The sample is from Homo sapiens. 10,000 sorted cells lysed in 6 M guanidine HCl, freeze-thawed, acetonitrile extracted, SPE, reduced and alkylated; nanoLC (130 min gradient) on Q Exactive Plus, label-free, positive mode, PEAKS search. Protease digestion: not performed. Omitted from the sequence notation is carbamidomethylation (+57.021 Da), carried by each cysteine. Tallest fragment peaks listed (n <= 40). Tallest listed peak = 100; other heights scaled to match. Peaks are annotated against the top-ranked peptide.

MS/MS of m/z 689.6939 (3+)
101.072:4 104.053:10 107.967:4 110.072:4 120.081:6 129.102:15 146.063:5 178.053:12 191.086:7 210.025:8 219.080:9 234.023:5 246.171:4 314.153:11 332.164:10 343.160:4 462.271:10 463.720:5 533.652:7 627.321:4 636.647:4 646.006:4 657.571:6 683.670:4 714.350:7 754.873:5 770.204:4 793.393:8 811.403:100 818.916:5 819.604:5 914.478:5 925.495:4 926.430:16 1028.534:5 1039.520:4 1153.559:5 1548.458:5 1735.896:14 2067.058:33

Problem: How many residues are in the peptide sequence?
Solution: The peptide has 18 residues.

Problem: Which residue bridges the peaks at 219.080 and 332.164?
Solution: Here the gap is 113.084, a match for leucine or isoleucine (L/I) with its residue mass of 113.084.

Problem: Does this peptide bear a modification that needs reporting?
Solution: No modification to report.

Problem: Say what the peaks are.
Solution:
ion	m/z
y5	627.321
y6	714.350
y7	811.403
y8	926.430
y8 2+	463.720
y9	1039.520
y10	1153.559
y13 2+	754.873
y14 2+	818.916
y15	1735.896
b2	219.080
b3	332.164
y7-H2O	793.393
b3-H2O	314.153
a2	191.086
precursor	2067.058
int. NLD	343.160
Imm-Q	101.072
Imm-M	104.053
Imm-H	110.072

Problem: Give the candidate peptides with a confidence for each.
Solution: MSIVKNLQNLDPSHRISD [almost certain, 99%]

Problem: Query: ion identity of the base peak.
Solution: It is y7 at m/z 811.403: the last 7 residues (PSHRISD), charge 1+.

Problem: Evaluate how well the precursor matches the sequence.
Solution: m/z calculated: 689.6932. Resulting error: +1.0 ppm.